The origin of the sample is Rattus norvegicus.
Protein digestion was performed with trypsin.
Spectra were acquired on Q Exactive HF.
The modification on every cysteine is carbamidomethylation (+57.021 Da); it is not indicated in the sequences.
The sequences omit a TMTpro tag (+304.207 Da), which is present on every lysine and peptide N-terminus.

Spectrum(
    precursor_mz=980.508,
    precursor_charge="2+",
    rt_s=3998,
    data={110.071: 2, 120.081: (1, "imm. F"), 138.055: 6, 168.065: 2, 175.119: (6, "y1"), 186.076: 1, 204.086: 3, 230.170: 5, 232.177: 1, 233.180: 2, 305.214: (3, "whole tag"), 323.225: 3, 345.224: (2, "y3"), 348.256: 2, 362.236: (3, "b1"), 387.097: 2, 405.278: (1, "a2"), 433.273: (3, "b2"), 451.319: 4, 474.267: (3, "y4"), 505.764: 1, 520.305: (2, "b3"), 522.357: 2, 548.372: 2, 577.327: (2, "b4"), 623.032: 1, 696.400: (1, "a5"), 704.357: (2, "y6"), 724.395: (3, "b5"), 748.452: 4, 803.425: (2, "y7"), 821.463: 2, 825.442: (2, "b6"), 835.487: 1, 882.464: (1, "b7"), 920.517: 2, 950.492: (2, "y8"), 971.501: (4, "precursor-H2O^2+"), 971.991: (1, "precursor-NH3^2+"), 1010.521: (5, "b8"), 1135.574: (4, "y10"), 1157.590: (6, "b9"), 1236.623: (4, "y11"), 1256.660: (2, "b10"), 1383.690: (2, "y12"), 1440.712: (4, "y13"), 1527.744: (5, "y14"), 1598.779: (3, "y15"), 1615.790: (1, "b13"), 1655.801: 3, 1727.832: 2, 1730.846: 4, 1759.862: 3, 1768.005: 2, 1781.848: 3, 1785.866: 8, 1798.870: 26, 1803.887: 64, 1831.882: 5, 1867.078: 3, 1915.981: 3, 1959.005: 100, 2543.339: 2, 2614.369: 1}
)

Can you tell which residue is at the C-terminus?
Arginine, i.e. R.

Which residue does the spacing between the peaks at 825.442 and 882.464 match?
gap=57.022; residue=glycine (G); residue mass=57.021

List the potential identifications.
GASGFTGQFVTEEVAR
Certainty: 99%
Competing matches: nothing close